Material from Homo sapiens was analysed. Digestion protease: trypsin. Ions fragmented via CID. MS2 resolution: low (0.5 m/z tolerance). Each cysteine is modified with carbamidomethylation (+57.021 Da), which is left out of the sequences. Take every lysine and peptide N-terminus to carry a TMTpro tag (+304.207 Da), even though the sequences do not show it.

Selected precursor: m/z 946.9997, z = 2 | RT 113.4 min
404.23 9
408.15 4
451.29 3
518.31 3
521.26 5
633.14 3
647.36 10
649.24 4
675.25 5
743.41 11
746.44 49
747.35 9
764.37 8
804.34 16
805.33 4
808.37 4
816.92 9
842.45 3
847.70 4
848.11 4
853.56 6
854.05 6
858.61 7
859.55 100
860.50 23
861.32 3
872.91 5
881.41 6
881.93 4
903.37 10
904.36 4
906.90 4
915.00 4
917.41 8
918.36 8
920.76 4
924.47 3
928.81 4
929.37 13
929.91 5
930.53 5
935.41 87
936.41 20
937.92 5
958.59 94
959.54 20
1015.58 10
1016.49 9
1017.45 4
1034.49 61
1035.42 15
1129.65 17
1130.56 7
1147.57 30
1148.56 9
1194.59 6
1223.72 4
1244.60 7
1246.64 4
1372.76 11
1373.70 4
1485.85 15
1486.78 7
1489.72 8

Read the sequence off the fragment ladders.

Converting the precursor at m/z 946.9997 (2+) to neutral mass gives 1891.985 Da.

y ladder (C-terminus first), start = water + proton (19.018):
y? 408.15: +389.13 = an open gap
y? 521.26: +113.11 = L/I
y? 649.24: +127.98 = Q
y? 764.37: +115.13 = D
y? 935.41: +171.04 = maybe G + N; order not shown
y? 1034.49: +99.08 = V
y? 1147.57: +113.08 = L/I
y? 1246.64: +99.07 = V
y? 1489.72: +243.08 = maybe D + Q, or E + N, or G + W, or R + S; order not shown
Remaining mass between the last y ion and MH+: 403.27 = V with the terminal +304.21

Start at 1.007 (a proton) and follow the b series from the N-terminus:
b1 404.23: +403.22 = V with the terminal +304.21
b2 518.31: +114.08 = N
b3 647.36: +129.05 = E
b4 746.44: +99.08 = V
b5 859.55: +113.11 = L/I
b6 958.59: +99.04 = V
b7 1015.58: +56.99 = G
b8 1129.65: +114.07 = N
b9 1244.60: +114.95 = D
b10 1372.76: +128.16 = Q
b11 1485.85: +113.09 = L/I
Remaining mass between the last b ion and MH+ - H2O: 389.13 = an open gap

Together the steps give VNEVLVGNDQL<389.13>, with each open stretch written as its mass. L is written for L/I.

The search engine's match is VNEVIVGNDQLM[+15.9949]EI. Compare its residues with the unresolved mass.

M[+15.9949]EI accounts for the 389.13 gap (calc. 389.162).
The peptide's calculated mass is 1891.989 Da.

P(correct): 99%
Fragment assignments: 404.23 -> b1 | 408.15 -> y3 | 518.31 -> b2 | 521.26 -> y4 | 647.36 -> b3 | 649.24 -> y5 | 746.44 -> b4 | 764.37 -> y6 | 842.45 -> b5-NH3 | 859.55 -> b5 | 860.50 -> b5 13C | 917.41 -> y8-H2O | 935.41 -> y8 | 936.41 -> y8 13C | 958.59 -> b6 | 959.54 -> b6 13C | 1015.58 -> b7 | 1034.49 -> y9 | 1035.42 -> y9 13C | 1129.65 -> b8 | 1147.57 -> y10 | 1148.56 -> y10 13C | 1244.60 -> b9 | 1246.64 -> y11 | 1372.76 -> b10 | 1373.70 -> b10 13C | 1485.85 -> b11 | 1486.78 -> b11 13C | 1489.72 -> y13